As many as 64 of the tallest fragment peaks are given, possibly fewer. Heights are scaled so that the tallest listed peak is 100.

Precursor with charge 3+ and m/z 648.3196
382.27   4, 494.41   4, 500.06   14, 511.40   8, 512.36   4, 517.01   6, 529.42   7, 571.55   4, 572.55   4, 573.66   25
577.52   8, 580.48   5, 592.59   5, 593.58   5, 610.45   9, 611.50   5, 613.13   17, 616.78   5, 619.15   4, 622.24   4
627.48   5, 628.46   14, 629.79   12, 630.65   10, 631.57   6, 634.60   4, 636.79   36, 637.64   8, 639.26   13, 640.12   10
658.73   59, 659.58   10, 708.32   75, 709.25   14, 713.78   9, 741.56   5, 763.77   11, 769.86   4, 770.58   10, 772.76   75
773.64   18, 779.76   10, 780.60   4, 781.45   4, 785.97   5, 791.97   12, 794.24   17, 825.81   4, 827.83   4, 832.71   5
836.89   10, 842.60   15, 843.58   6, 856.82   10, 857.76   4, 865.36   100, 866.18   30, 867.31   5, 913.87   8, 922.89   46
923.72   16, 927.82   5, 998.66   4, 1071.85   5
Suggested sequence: VDGQEVGLFGVFDGHGGPR
Est. probability: 0.99
Modifications: none
Chemical formula: C86H127N25O27
Calculated monoisotopic mass: 1941.9333 Da
Error: +1.9 ppm
Cleavages seen: 11 of 18
Precursor neutral mass: 1941.937 Da
Order not shown by the fragments: G3-Q4, G10-V11, F12-D13, G14-H15, G16-R19
Labelled peaks:
382.27   4 b4-18, 494.41   4 unassigned, 500.06   14 y10^2+, 511.40   8 unassigned, 512.36   4 unassigned, 517.01   6 unassigned, 529.42   7 b5, 571.55   4 unassigned, 572.55   4 unassigned, 573.66   25 y11^2+
577.52   8 unassigned, 580.48   5 y6, 592.59   5 unassigned, 593.58   5 unassigned, 610.45   9 unassigned, 611.50   5 unassigned, 613.13   17 unassigned, 616.78   5 unassigned, 619.15   4 unassigned, 622.24   4 unassigned
627.48   5 unassigned, 628.46   14 b6, 629.79   12 y12^2+, 630.65   10 unassigned, 631.57   6 unassigned, 634.60   4 unassigned, 636.79   36 unassigned, 637.64   8 unassigned, 639.26   13 unassigned, 640.12   10 unassigned
658.73   59 y13^2+, 659.58   10 unassigned, 708.32   75 y14^2+, 709.25   14 unassigned, 713.78   9 unassigned, 741.56   5 unassigned, 763.77   11 unassigned, 769.86   4 unassigned, 770.58   10 unassigned, 772.76   75 y15^2+
773.64   18 unassigned, 779.76   10 b15^2+, 780.60   4 unassigned, 781.45   4 unassigned, 785.97   5 unassigned, 791.97   12 unassigned, 794.24   17 unassigned, 825.81   4 unassigned, 827.83   4 unassigned, 832.71   5 unassigned
836.89   10 y16^2+ or b17^2+, 842.60   15 y8, 843.58   6 y8 iso1, 856.82   10 unassigned, 857.76   4 unassigned, 865.36   100 y17^2+, 866.18   30 unassigned, 867.31   5 unassigned, 913.87   8 unassigned, 922.89   46 y18^2+
923.72   16 unassigned, 927.82   5 unassigned, 998.66   4 y10, 1071.85   5 unassigned

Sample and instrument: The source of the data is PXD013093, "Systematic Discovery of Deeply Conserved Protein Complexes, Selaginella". The analysed material came from Selaginella moellendorffii. Recorded for this sample: run type: fraction series; material: green tissue; extract: native protein extract, size exclusion chromatography; fraction: SEC fraction 23. Proteins were proteolysed with trypsin. The peptides were measured on Orbitrap Fusion Lumos. Fragment masses are of low resolution, good to about 0.5 m/z.